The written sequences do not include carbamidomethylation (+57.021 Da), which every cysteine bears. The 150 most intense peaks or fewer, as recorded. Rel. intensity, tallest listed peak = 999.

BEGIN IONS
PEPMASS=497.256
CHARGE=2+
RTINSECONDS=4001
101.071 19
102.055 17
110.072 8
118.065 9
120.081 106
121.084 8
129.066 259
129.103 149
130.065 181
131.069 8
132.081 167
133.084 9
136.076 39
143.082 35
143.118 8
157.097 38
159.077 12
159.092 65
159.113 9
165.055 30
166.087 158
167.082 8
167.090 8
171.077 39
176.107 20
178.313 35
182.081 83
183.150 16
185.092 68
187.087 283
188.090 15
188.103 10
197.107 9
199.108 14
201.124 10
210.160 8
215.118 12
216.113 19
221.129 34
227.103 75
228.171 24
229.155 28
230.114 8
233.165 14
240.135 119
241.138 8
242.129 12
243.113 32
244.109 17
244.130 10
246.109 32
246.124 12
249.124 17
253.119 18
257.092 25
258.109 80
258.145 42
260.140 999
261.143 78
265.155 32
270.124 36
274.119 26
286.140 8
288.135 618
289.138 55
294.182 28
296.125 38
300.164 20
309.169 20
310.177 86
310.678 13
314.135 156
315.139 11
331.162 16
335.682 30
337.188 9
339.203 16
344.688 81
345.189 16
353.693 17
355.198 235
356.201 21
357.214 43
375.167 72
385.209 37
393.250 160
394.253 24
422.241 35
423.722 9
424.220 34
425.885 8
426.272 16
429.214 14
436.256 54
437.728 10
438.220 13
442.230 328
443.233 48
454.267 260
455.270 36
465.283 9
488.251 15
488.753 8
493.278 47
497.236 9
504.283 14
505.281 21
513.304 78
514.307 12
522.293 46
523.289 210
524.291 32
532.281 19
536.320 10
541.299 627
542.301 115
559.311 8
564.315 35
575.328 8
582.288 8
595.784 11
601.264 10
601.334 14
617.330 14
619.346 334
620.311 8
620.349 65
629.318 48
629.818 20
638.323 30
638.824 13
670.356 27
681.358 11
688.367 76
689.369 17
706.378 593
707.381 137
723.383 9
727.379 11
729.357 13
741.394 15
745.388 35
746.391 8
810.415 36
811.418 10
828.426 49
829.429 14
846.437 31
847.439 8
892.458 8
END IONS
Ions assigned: 166.09 is y1 +F, 265.16 is y2 +V, 393.25 is y3 +K, 522.29 is y4 +E, 619.35 is y5 +P, 310.18 is y5++, 706.38 is y6 +S, 353.69 is y6++, 892.46 is y7 +W, 288.14 is b2 +TW, 375.17 is b3 +S, 601.26 is b5 +PE, 729.36 is b6 +K, 828.43 is b7 +V, 504.28 is y4-H2O, 601.33 is y5-H2O, 688.37 is y6-H2O, 344.69 is y6-H2O++, 437.73 is y7-H2O++, 438.22 is y7-NH3++, 270.12 is b2-H2O, 810.42 is b7-H2O, 260.14 is a2, 488.25 is prec-H2O++, 157.10 is int(SP-CO), 167.08 is int(SP-H2O), 185.09 is int(SP), 199.11 is int(PE-CO), 227.10 is int(PE), 228.17 is int(KV), 240.14 is int(EK-H2O), 246.12 is int(WS-CO), 258.15 is int(EK), 274.12 is int(WS), 296.13 is int(SPE-H2O), 314.14 is int(SPE), 337.19 is int(PEK-H2O), 339.20 is int(EKV-H2O), 355.20 is int(PEK), 357.21 is int(EKV), 442.23 is int(SPEK), 454.27 is int(PEKV), 102.06 is Imm-E, 120.08 is Imm-F, 159.09 is Imm-W, 121.08 is Imm-F isotope, 167.09 is y1 isotope, 241.14 is int(EK-H2O) isotope, 261.14 is a2 isotope, 289.14 is b2 isotope, 310.68 is y5++ isotope, 315.14 is int(SPE) isotope, 345.19 is y6-H2O++ isotope, 356.20 is int(PEK) isotope, 394.25 is y3 isotope, 443.23 is int(SPEK) isotope, 455.27 is int(PEKV) isotope, 488.75 is prec-H2O++ isotope, 620.35 is y5 isotope, 689.37 is y6-H2O isotope, 707.38 is y6 isotope, 811.42 is b7-H2O isotope, 829.43 is b7 isotope
Top candidate: TWSPEKVF
Posterior probability: 99%
Mods: none; Elemental formula: C48H68N10O13; Monoisotopic mass: 992.4967 Da; Share of listed intensity explained: 61%; Bond coverage: 7 of 7; Species: Homo sapiens

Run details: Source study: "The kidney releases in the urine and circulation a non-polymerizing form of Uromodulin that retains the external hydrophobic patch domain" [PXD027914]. The sample analysed here came from Homo sapiens. The sample: method: Orbitrap Fusion Lumos, chymotrypsin digest, EThcD. Enzyme: chymotrypsin. Fragmentation was carried out by HCD.